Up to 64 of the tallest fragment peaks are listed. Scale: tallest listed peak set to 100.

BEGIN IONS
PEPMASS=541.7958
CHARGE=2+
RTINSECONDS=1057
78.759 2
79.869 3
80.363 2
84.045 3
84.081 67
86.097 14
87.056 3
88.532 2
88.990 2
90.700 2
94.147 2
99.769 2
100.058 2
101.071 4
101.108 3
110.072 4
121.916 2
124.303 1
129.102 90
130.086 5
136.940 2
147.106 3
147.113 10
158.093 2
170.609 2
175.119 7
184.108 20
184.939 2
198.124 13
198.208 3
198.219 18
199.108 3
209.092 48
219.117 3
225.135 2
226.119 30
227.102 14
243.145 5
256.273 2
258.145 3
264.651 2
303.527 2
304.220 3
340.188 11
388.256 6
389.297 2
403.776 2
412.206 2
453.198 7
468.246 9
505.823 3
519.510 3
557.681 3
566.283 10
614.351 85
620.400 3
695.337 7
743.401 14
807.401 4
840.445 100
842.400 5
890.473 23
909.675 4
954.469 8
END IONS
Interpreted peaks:
147.113  y1 +K
388.256  y3 +LQ
614.351  y5 +PE
743.401  y6 +E
840.445  y7 +P
243.145  b2 +NK
695.337  b6
129.102  y1-H2O
130.086  y1-NH3
258.145  y2-NH3
225.135  b2-H2O
226.119  b2-NH3
87.056  a1
199.108  int PE-CO
209.092  int PE-H2O
227.102  int PE
340.188  int PEL
453.198  int PEPE
468.246  int PELQ
566.283  int PEPEL
84.045  imm E-H2O
84.081  imm K-NH3
86.097  imm L/I
101.071  imm Q
101.108  imm K
Leading candidate: NKPEPELQK
Match confidence: secure, 99%
PTMs: none
Chemical formula: C47H79N13O16
Error: +0.3 ppm
Intensity explained: 76%
Cleavages seen: 5 of 8
Taxon: Schistosoma mansoni

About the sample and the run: Sample species: Schistosoma mansoni. The study maps the proteins of the esophagus and gut of adult Schistosoma mansoni to find vaccine candidates targeted by protective immunity. Dissected esophageal fragments and male heads were compared by shotgun proteomics with the posterior third of the male body, used as a reference proteome for relative quantification. Conditions of this sample: material: esophageal fragment; time: adult, 45 days after mouse infection. The proteins had been digested by trypsin.